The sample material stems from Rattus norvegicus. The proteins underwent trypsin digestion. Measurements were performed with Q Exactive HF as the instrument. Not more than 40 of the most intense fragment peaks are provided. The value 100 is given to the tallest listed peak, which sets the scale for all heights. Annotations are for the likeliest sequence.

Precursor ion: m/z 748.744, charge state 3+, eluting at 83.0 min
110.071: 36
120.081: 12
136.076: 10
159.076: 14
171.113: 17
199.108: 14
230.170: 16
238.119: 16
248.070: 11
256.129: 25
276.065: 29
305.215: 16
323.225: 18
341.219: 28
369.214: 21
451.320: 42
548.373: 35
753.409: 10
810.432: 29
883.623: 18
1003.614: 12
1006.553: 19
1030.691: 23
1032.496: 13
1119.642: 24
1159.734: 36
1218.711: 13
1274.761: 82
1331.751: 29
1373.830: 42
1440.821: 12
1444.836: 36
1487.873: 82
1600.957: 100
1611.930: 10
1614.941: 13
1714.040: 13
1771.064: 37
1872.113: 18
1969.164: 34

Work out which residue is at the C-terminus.
K, that is, lysine.

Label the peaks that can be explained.
m/z 451.320: y1 +K(+304.21)
m/z 883.623: y2 +K(+304.21)
m/z 1030.691: y3 +F
m/z 1159.734: y4 +E
m/z 1274.761: y5 +D
m/z 1373.830: y6 +V
m/z 1487.873: y7 +N
m/z 1600.957: y8 +L
m/z 1714.040: y9 +I
m/z 1771.064: y10 +G
m/z 1872.113: y11 +T
m/z 1969.164: y12 +P
m/z 276.065: b2 +DC(+57.02)
m/z 248.070: a2
m/z 159.076: int(TG)
m/z 171.113: int(GI)
m/z 199.108: int(PT)
m/z 238.119: int(PTG-H2O)
m/z 256.129: int(PTG)
m/z 341.219: int(ILN)
m/z 369.214: int(PTGI)
m/z 120.081: F immonium
m/z 305.215: intact tag

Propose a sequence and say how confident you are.
DC(+57.02)PTGILNVDEFK(+304.21)K(+304.21)
Posterior probability: 99%
Other candidates: nothing close